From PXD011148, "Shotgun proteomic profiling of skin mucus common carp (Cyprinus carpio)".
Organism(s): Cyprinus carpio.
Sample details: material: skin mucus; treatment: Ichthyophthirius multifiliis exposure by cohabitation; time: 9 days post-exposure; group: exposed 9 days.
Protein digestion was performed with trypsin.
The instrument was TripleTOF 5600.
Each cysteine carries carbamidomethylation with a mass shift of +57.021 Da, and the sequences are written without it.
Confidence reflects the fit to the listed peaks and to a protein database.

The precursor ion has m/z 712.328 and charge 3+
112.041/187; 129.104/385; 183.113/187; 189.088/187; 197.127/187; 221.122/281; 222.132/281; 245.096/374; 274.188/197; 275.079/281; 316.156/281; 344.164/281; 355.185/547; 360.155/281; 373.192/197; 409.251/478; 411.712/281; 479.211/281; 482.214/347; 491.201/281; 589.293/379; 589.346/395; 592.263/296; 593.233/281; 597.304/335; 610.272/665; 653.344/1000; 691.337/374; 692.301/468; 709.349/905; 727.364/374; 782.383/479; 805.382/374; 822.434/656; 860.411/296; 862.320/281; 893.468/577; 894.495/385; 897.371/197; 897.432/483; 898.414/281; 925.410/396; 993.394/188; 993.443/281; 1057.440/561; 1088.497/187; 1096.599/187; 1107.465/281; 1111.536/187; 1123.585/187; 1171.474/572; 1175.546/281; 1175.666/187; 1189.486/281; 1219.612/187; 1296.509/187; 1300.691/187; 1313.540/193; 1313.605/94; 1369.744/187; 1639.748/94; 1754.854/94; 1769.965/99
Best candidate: QAHLCVLAANCDEPM(ox)YVK
Estimated probability: 99%
Modified residues: oxidation on M15
Chemical formula: C90H143N25O29S3
Calculated monoisotopic mass: 2133.9646 Da
Bonds covered: 9 of 17
Order not fixed by the main ion series: Q1-C5, C11-D12, P14-M15, Y16-K18
Peak assignments:
112.041/187 = unassigned; 129.104/385 = y1-H2O; 183.113/187 = unassigned; 189.088/187 = unassigned; 197.127/187 = unassigned; 221.122/281 = unassigned; 222.132/281 = unassigned; 245.096/374 = unassigned; 274.188/197 = unassigned; 275.079/281 = unassigned; 316.156/281 = unassigned; 344.164/281 = unassigned; 355.185/547 = b6²⁺; 360.155/281 = unassigned; 373.192/197 = internal-LCV; 409.251/478 = y3; 411.712/281 = b7²⁺; 479.211/281 = unassigned; 482.214/347 = unassigned; 491.201/281 = unassigned; 589.293/379 = unassigned; 589.346/395 = unassigned; 592.263/296 = b5-H2O; 593.233/281 = unassigned; 597.304/335 = unassigned; 610.272/665 = b5; 653.344/1000 = y5; 691.337/374 = b6-H2O; 692.301/468 = unassigned; 709.349/905 = b6; 727.364/374 = unassigned; 782.383/479 = y6; 805.382/374 = unassigned; 822.434/656 = b7; 860.411/296 = unassigned; 862.320/281 = unassigned; 893.468/577 = b8; 894.495/385 = unassigned; 897.371/197 = unassigned; 897.432/483 = unassigned; 898.414/281 = unassigned; 925.410/396 = unassigned; 993.394/188 = unassigned; 993.443/281 = y8-CH4SO; 1057.440/561 = y8; 1088.497/187 = unassigned; 1096.599/187 = unassigned; 1107.465/281 = unassigned; 1111.536/187 = unassigned; 1123.585/187 = unassigned; 1171.474/572 = y9; 1175.546/281 = unassigned; 1175.666/187 = unassigned; 1189.486/281 = unassigned; 1219.612/187 = unassigned; 1296.509/187 = y11-NH3; 1300.691/187 = unassigned; 1313.540/193 = y11; 1313.605/94 = unassigned; 1369.744/187 = unassigned; 1639.748/94 = unassigned; 1754.854/94 = unassigned; 1769.965/99 = unassigned